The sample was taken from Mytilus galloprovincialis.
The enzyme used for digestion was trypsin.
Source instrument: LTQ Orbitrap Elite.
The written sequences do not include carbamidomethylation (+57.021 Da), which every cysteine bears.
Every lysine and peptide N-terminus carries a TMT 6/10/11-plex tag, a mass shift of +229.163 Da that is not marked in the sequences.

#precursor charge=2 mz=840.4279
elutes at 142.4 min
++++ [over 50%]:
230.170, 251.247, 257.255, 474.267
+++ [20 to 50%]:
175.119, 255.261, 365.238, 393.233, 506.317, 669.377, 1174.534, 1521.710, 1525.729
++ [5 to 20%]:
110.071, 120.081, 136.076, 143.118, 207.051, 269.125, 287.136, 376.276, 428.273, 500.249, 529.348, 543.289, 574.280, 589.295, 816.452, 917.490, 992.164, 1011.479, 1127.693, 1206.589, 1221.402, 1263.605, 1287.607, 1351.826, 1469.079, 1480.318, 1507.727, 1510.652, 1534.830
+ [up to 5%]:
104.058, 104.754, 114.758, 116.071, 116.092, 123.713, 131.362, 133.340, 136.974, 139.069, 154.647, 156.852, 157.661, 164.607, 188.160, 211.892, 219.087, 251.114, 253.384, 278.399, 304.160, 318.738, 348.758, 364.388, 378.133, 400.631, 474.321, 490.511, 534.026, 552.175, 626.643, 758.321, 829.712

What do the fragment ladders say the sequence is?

The precursor, m/z 840.4279 with charge state 2+, has neutral mass 1678.841 Da.

Beginning at water plus a proton (19.018), read the y ions from the C-terminus:
y1 175.119: +156.101 = R
y2 304.160: +129.041 = E
y4 474.267: +170.107 = a gap consistent with A + V, or G + L/I
y5 589.295: +115.028 = maybe D
y(n) 1011.479: +422.184 = a gap (residues unknown)
y(n) 1174.534: +163.055 = Y
y(n) 1287.607: +113.073 = L/I
Delta mass, final y ion to intact peptide (MH+): 392.24 = Y with the terminal +229.16

We read the b series from the N-terminus, starting from a proton (1.007):
b1 393.233: +392.226 = Y with the terminal +229.16
b2 506.317: +113.084 = L/I
b3 669.377: +163.060 = Y
b4 816.452: +147.075 = F
b5 917.490: +101.038 = T
b(n) 1206.589: +289.099 = a gap (residues unknown)
b(n) 1263.605: +57.016 = G
Last b -> MH+ - H2O (whole peptide): 398.23 = a gap (residues unknown)

Between the cleavages of b 917.490 and y 589.295, by the precursor mass: 174.07 = maybe S + S
Between the cleavages of b 1263.605 and y 304.160, by the precursor mass: 113.09 = L/I

Sequence with mass gaps: YLYFT<174.07><115.028>GLER. Mass does not tell L from I, so L stands for either.

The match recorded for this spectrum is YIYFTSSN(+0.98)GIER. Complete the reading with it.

The gap of 174.07 is SS, calculated 174.064.
The gap of 115.028 is N(+0.98), calculated 115.027.
The peptide's calculated mass is 1678.841 Da.

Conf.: almost certain
Identified fragments:
immonium F 120.081
immonium Y 136.076
y1 175.119
cleaved tag 230.170
y2-17 287.136
y2 304.160
a1 365.238
b1 393.233
y4 474.267
b2 506.317
y5 589.295
b3 669.377
b4 816.452
b5 917.490
y9 1011.479
y10 1174.534
b8 1206.589
b9 1263.605
y11 1287.607